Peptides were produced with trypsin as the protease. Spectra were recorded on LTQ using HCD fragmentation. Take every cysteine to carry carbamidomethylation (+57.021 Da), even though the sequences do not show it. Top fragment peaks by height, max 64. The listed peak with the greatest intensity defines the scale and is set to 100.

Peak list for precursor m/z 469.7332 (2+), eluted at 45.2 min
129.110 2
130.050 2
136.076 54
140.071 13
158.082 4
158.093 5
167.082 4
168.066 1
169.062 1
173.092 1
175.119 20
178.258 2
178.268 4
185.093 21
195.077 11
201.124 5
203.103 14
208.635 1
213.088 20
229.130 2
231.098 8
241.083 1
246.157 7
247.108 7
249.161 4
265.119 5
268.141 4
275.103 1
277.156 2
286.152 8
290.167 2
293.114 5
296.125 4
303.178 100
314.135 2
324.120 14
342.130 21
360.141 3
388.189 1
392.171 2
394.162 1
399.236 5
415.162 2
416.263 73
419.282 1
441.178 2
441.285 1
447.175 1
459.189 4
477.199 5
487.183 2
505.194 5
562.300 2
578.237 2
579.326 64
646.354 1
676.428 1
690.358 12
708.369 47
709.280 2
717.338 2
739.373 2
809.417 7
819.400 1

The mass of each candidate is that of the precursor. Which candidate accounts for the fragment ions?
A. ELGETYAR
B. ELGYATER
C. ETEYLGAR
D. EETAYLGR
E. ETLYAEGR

C
The matched b and y ions number 3 for A, 2 for B, 11 for C, 5 for D and 4 for E.

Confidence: 0.99
Fragment assignments:
mz,ion
303.178,y3
416.263,y4
579.326,y5
136.076,Y immonium
708.369,y6
342.130,b3-H2O
175.119,y1
213.088,b2-H2O
203.103,a2
690.358,y6-H2O
231.098,b2
286.152,y3-NH3
246.157,y2
809.417,y7
293.114,EY internal
505.194,b4-H2O
399.236,y4-NH3
265.119,EY-CO internal
158.093,y1-NH3
249.161,YL-CO internal
360.141,b3
229.130,y2-NH3
562.300,y5-NH3
290.167,y5 2+
277.156,YL internal
208.635,y4 2+
275.103,EY-H2O internal
394.162,TEY internal